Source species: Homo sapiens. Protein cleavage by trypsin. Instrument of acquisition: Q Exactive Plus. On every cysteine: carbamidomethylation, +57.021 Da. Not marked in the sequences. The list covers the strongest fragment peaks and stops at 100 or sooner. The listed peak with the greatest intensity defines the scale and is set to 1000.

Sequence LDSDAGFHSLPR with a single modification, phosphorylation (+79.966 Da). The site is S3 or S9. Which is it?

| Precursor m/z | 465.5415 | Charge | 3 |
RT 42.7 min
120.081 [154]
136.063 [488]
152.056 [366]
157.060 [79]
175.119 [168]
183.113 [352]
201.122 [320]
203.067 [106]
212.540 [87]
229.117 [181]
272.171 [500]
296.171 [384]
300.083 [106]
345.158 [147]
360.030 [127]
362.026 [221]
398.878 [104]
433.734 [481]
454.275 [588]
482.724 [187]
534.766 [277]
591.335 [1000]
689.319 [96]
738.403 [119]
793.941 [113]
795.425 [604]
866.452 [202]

Answer: S9 (LDSDAGFHS[+79.9663]LPR). Checked against y5^2 at 345.158, y8^2 at 482.724 and y5 at 689.319: S9 fits, no fit for S3.

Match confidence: 0.99
Fragment annotation: imm. F = 120.08 | y1 = 175.12 | a2 = 201.12 | int DS = 203.07 | b2 = 229.12 | y2 = 272.17 | y5-H3PO4^2 = 296.17 | y5^2 = 345.16 | y8-H3PO4^2 = 433.73 | y4-H3PO4 = 454.28 | y8^2 = 482.72 | y10-H3PO4^2 = 534.77 | y5-H3PO4 = 591.34 | y5 = 689.32 | y6-H3PO4 = 738.40 | y7-H3PO4 = 795.43 | y8-H3PO4 = 866.45